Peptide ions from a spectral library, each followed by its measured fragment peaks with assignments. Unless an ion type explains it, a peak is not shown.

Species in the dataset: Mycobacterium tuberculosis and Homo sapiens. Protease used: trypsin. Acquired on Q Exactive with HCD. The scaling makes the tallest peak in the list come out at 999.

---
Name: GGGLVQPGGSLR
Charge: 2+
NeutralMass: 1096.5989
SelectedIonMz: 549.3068
mz_values: [813.456, 714.387, 586.325, 489.276, 384.226, 375.234, 356.229, 285.154, 257.160, 228.134, 175.119, 172.071, 158.092, 101.071]
intensity_values: [284, 387, 999, 116, 166, 101, 202, 219, 370, 118, 409, 113, 47, 156]
label: ["y8", "y7", "y6", "y5", "b5", "y3", "a5", "b4", "a4", "int(GGL)", "y1", "b3", "y1-NH3", "imm Q"]
Probability correct: 0.99

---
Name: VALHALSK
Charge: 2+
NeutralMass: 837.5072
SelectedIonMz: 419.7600
mz_values: [739.447, 668.409, 555.326, 492.293, 393.221, 370.227, 347.228, 334.708, 322.186, 278.166, 234.144, 216.135, 201.124, 171.112, 147.112, 143.117, 130.086, 129.102, 110.071]
intensity_values: [126, 136, 321, 86, 213, 86, 129, 101, 618, 310, 243, 89, 97, 283, 522, 435, 466, 999, 739]
label: ["y7", "y6", "y5", "b5", "int(ALHA)", "y7++", "y3", "y6++", "int(ALH)", "y5++", "y2", "y2-H2O", "y4-NH3++", "b2", "y1", "a2", "y1-NH3", "y1-H2O", "imm H"]
Probability correct: 0.99

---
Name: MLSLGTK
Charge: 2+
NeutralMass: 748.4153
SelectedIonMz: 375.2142
mz_values: [618.380, 600.369, 505.296, 487.285, 418.264, 400.256, 359.190, 305.181, 287.171, 258.144, 248.160, 230.149, 217.136, 201.123, 159.076, 147.112, 130.086, 129.102, 104.053]
intensity_values: [332, 86, 702, 114, 205, 36, 54, 531, 139, 112, 237, 87, 999, 235, 72, 371, 173, 439, 832]
label: ["y6", "y6-H2O", "y5", "y5-H2O", "y4", "y4-H2O", "int(SLGT)", "y3", "y3-H2O", "int(SLG)", "y2", "y2-H2O", "a2", "y4-NH3++", "int(GT)", "y1", "y1-NH3", "y1-H2O", "imm M"]
Probability correct: 0.99

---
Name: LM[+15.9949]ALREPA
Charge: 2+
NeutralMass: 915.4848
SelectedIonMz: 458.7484
mz_values: [803.400, 739.409, 730.382, 656.370, 585.333, 472.250, 261.125, 197.128, 187.108, 112.087]
intensity_values: [130, 296, 67, 999, 237, 66, 45, 158, 230, 70]
label: ["y7", "y7-CH4SO", "b6", "y6", "y5", "y4", "b2", "b2-CH4SO", "y2", "imm R-NH3"]
Probability correct: 0.99

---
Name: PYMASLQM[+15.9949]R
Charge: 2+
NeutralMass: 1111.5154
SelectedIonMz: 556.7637
mz_values: [1015.468, 951.468, 852.405, 788.406, 721.363, 703.352, 657.366, 650.326, 586.330, 563.292, 499.298, 463.200, 450.211, 392.161, 386.214, 295.110, 267.115, 261.123, 258.155, 242.149, 233.128, 203.084, 201.123, 183.113, 175.118, 173.128, 158.092, 136.075, 104.053, 101.071]
intensity_values: [77, 305, 204, 655, 143, 17, 359, 78, 177, 20, 49, 18, 21, 67, 43, 27, 50, 474, 22, 19, 999, 15, 29, 15, 129, 31, 33, 279, 27, 28]
label: ["y8", "y8-CH4SO", "y7", "y7-CH4SO", "y6", "y6-H2O", "y6-CH4SO", "y5", "y5-CH4SO", "y4", "y4-CH4SO", "b4", "y3", "b3", "y3-CH4SO", "int(YM)", "int(YM-CO)", "b2", "y2-CH4SO", "int(LQ)", "a2", "int(MA)", "int(SL)", "int(SL-H2O)", "y1", "int(SL-CO)", "y1-NH3", "imm Y", "imm M", "imm Q"]
Probability correct: 0.99